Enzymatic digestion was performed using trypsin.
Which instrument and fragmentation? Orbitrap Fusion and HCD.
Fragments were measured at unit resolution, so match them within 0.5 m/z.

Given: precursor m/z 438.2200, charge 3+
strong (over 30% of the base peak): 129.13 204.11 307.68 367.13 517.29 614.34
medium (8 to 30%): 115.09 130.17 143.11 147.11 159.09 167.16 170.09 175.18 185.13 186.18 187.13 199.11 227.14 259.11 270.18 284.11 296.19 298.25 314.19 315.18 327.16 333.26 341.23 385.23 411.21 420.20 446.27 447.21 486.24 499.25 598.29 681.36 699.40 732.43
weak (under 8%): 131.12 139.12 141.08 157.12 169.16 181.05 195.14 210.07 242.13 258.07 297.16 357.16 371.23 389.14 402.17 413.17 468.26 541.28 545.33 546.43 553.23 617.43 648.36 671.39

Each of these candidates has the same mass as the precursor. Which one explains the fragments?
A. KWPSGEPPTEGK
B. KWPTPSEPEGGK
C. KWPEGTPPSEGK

Choose C, KWPEGTPPSEGK. Matched b and y ions: 7 for A, 6 for B and 15 for C.

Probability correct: 99%
Ion assignments:
y1-H2O	129.13
y1	147.11
W immonium	159.09
y3++	167.16
y2	204.11
y5++	259.11
y6++	307.68
b2	315.18
y3	333.26
b6-H2O++	341.23
y4-H2O	402.17
y4	420.20
b8++	447.21
y5-H2O	499.25
y5	517.29
b4	541.28
b5	598.29
y6	614.34
b6-H2O	681.36
b6	699.40